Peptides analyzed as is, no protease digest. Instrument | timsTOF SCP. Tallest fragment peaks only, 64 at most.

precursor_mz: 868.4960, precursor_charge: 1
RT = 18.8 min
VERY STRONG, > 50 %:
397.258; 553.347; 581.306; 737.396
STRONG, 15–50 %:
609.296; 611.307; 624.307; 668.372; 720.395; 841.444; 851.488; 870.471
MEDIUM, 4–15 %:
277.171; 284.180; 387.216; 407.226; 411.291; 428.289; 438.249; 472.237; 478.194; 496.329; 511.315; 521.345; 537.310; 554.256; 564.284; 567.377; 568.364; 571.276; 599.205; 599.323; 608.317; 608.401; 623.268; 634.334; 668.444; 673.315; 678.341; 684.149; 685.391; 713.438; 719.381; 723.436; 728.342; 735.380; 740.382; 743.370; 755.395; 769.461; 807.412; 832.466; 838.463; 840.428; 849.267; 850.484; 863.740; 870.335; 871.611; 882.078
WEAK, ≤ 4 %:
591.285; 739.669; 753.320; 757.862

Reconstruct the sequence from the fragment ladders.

A precursor at m/z 868.4960 with charge 1+ means a neutral mass of 867.489 Da.

In the y series, reading runs from the C-terminus and begins at water plus a proton (19.018):
y 397.258: +378.240 = residues left unassigned
y 496.329: +99.071 = V
y 553.347: +57.018 = G
y 668.372: +115.025 = D
y 755.395: +87.023 = S
Taking the last y ion from MH+ leaves 113.10 = L/I

b ladder, starting at 1.007 for a proton, read from the N-terminus:
b 472.237: +471.230 = residues left unassigned
b 609.296: +137.059 = H
b 737.396: +128.100 = K
From the final b ion to the whole peptide (MH+ minus water): 113.09 = L/I

Matched peptide: LSDGVHKI. Calculated mass: 867.481 Da. Note that the steps do not separate L from I.

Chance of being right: 99%
Peak identities: 737.396 is b7, 581.306 is a6, 553.347 is y5, 397.258 is y3, 609.296 is b6, 851.488 is p-NH3, 668.372 is y6, 472.237 is b5, 755.395 is y7, 496.329 is y4, 850.484 is p-H2O, 719.381 is b7-H2O, 591.285 is b6-H2O